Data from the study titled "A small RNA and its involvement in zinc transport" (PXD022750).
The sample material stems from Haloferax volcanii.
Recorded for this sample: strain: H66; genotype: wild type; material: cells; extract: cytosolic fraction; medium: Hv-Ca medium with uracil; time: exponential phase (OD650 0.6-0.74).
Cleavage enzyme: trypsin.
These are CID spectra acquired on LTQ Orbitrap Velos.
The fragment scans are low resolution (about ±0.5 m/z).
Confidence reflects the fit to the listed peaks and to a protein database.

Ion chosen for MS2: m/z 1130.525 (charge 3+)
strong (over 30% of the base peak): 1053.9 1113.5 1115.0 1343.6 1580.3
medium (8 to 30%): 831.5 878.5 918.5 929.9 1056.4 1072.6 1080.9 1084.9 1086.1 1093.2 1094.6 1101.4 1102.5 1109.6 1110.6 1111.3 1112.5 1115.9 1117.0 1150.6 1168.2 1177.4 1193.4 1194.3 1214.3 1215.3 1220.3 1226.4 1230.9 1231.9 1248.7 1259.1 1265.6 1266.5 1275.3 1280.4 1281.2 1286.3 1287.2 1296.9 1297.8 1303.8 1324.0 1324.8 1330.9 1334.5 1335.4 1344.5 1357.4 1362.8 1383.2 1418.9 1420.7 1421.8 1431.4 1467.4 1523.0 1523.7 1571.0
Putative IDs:
1) EASQEGTLEDGILDTLDALDDEEVDEELLGR | 90%
PTMs: none | Monoisotopic mass: 3388.5529 Da | Explained intensity: 11%
Ions assigned:
y7 831.5
y11 1303.8
y12 1418.9
y19^2 1080.9
b13 1343.6
b24^2 1280.4
b23^2 or b12 1230.9